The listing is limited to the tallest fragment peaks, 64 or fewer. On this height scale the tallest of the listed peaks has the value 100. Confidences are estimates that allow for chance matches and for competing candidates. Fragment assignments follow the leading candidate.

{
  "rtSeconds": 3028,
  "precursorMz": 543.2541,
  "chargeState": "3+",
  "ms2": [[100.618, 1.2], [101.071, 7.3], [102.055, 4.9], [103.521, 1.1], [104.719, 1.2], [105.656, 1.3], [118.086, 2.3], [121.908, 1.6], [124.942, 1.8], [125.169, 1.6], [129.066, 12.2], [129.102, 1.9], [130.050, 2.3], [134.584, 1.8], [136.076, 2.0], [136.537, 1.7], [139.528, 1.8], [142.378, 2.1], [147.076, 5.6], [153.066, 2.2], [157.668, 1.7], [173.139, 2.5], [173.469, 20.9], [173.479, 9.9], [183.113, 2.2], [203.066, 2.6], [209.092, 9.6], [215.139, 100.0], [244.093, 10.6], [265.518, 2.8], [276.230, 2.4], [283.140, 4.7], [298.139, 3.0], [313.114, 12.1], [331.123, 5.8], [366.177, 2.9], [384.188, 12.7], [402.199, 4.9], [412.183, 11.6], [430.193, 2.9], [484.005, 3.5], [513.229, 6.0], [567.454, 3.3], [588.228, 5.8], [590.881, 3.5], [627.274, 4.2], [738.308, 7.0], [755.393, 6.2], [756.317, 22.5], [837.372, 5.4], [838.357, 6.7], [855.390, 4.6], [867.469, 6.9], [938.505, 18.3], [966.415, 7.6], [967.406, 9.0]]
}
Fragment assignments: 101.071 [a2] | 102.055 [imm(E)] | 118.086 [y1] | 129.066 [b2] | 203.066 [int DS] | 215.139 [y2] | 244.093 [b3] | 283.140 [int PAN] | 313.114 [b4-H2O] | 331.123 [b4] | 384.188 [int PANT] | 402.199 [a5] | 412.183 [b5-H2O] | 430.193 [b5] | 513.229 [int PANTE] | 627.274 [int PANTEN]
Best hit: GADSVPANTENEVEPV
Confidence in the match: very likely
Mass error: +1.9 ppm
Protein: Amyloid-beta precursor protein (APP, P05067)
Position in protein: 625-640
Taxon: Homo sapiens
Observed mass: 1626.740 Da
Order not shown by the fragments: G1-A2, P6-E14

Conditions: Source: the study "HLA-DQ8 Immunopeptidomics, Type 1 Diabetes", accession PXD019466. The sample originates from Homo sapiens. Peptides presented by HLA-DQ8 were immunopurified from one EBV-transformed B lymphoblastoid cell line to identify linear, spliced and modified peptides. The design is a single sample split into HPLC fractions, with no comparison between conditions. Experimental condition: material: B lymphoblastoid cells (EBV-transformed), HLA-DQ8 immunopurified peptides; extract: anti-HLA-DQ immunoaffinity, acid elution. The peptides were not produced by a protease digestion step. These spectra were measured on Orbitrap Fusion.